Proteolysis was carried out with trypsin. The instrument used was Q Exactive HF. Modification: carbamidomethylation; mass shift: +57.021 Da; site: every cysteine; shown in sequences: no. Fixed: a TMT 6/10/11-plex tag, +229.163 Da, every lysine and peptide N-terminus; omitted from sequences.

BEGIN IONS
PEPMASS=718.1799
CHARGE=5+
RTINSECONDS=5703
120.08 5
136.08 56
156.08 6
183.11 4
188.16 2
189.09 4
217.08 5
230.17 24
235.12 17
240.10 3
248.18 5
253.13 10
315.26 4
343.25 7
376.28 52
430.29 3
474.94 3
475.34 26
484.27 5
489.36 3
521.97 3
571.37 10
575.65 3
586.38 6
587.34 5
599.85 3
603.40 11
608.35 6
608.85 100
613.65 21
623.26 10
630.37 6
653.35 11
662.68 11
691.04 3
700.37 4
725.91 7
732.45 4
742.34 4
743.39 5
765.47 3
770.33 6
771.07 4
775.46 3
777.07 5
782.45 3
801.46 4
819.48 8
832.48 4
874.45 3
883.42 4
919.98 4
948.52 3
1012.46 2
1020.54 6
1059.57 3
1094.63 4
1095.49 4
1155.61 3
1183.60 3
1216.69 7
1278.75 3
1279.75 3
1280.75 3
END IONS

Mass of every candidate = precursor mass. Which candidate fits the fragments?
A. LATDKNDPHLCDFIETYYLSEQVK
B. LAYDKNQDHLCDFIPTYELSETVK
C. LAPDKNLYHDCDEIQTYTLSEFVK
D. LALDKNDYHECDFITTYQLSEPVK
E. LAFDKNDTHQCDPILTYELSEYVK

Answer: A

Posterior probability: 99%
Annotated peaks:
imm(F) 120.08
imm(Y) 136.08
int. TD-CO 189.09
int. TD 217.08
whole tag 230.17
int. PH 235.12
a1 315.26
b1 343.25
y1 376.28
y2 475.34
b9+++ 484.27
b10+++ 521.97
y3-NH3 586.38
int. DKN 587.34
b7-H2O++ 599.85
y3 603.40
b7++ 608.85
b12+++ 613.65
int. PHLCD 623.26
b4 630.37
b13+++ 662.68
b14+++ 700.37
b9++ 725.91
y4 732.45
b15+++ 743.39
int. PHLCDF 770.33
b16+++ 777.07
b10++ 782.45
y5 819.48
b12++ 919.98
b7 1216.69